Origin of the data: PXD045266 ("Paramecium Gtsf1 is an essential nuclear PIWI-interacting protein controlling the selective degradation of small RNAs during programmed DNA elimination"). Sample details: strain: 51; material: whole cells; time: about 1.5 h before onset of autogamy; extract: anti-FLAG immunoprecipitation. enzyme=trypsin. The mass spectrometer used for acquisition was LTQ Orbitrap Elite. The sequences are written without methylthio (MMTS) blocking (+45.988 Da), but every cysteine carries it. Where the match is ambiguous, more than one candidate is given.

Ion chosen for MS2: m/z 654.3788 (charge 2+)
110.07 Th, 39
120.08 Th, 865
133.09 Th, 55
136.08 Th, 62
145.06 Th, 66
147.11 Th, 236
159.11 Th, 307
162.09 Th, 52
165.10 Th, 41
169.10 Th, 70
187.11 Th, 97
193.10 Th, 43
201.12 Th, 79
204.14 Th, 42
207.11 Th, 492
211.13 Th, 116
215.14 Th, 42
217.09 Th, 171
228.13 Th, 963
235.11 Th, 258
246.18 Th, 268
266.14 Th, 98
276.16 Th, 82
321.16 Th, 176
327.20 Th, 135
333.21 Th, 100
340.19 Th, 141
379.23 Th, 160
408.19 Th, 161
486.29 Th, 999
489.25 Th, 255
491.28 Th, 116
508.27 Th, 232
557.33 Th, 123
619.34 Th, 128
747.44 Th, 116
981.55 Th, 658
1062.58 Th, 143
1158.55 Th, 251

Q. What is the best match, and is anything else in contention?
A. {"INVPHKFPEVK": 0.99}

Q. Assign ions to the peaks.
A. 110.07: Imm-H, 120.08: Imm-F, 147.11: y1, 228.13: b2, 246.18: y2, 327.20: b3, 491.28: y8²⁺, 619.34: y5, 747.44: y6, 981.55: y8, 1062.58: b9

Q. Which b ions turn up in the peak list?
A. b2, b3 and b9.

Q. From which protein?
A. Uncharacterized protein (POCTA_138.1.T0850206, A0A8S1W8B8, Paramecium octaurelia), residues 313 to 323; the same sequence is also encoded elsewhere (other genes: 8).

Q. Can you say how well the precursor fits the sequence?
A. The calculated value is m/z 654.3772, and the resulting error is +2.5 ppm.